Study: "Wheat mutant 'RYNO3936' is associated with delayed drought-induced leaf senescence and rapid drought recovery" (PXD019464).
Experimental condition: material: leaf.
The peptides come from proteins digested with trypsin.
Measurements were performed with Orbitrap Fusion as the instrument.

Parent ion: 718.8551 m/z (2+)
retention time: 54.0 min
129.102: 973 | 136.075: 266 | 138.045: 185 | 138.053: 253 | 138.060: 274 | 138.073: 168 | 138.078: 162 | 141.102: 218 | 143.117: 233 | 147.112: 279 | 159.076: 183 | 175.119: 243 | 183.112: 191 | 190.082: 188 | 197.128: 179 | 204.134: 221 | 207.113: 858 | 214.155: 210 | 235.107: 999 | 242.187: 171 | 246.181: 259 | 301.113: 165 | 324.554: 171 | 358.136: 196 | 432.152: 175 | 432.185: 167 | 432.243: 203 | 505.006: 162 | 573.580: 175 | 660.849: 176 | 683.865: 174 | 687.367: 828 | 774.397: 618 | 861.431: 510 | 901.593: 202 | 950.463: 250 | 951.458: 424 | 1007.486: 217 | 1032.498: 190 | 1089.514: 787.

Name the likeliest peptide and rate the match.
AYLGGNSSPSAADVK [secure]

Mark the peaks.
235.107 b2
129.102 y1-H2O
207.113 a2
687.367 y7
1089.514 y12
774.397 y8
861.431 y9
147.112 y1
136.075 imm Y
246.181 y2
432.243 y4
1032.498 y11
159.076 SA internal

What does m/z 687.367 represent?
What appears at m/z 687.367 is y7, namely the last 7 residues (PSAADVK), charge 1+.

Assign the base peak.
The peak at m/z 235.107 is the ion b2, which here means the first 2 residues (AY), charge 1+.

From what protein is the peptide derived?
Large ribosomal subunit protein P2 (P05390), residues 10 to 24; it is shared, with other genes numbering 4.

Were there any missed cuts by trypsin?
None were missed.